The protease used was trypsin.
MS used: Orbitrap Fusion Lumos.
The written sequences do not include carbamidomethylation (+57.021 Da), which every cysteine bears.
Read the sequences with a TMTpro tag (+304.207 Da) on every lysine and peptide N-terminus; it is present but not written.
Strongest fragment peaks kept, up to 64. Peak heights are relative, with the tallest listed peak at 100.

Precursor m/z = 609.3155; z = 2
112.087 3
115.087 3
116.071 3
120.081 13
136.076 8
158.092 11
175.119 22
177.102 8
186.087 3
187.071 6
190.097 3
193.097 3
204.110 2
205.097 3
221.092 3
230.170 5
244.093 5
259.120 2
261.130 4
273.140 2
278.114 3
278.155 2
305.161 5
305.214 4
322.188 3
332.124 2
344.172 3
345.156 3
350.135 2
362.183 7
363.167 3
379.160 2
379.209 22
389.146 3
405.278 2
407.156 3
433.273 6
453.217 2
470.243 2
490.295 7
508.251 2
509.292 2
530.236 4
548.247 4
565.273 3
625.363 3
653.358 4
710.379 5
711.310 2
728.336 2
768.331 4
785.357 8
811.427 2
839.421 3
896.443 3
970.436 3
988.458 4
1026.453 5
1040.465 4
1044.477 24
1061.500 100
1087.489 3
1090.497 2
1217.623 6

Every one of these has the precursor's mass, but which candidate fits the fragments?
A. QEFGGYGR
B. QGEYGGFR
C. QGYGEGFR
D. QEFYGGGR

QGYGEGFR, option C.

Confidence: 99%
What each peak is: 112.087 Imm-R-NH3, 120.081 Imm-F, 136.076 Imm-Y, 158.092 y1-NH3, 175.119 y1, 244.093 internal GEG, 278.114 internal GYG, 305.161 y2-NH3, 305.214 whole tag, 322.188 y2, 332.124 internal YGE-H2O, 350.135 internal YGE, 362.183 y3-NH3, 379.209 y3, 405.278 a1, 407.156 internal GYGE, 433.273 b1, 490.295 b2, 508.251 y4, 548.247 y5-NH3, 565.273 y5, 625.363 a3, 653.358 b3, 710.379 b4, 711.310 y6-NH3, 728.336 y6, 768.331 y7-NH3, 785.357 y7, 811.427 a5, 839.421 b5, 896.443 b6, 1217.623 prec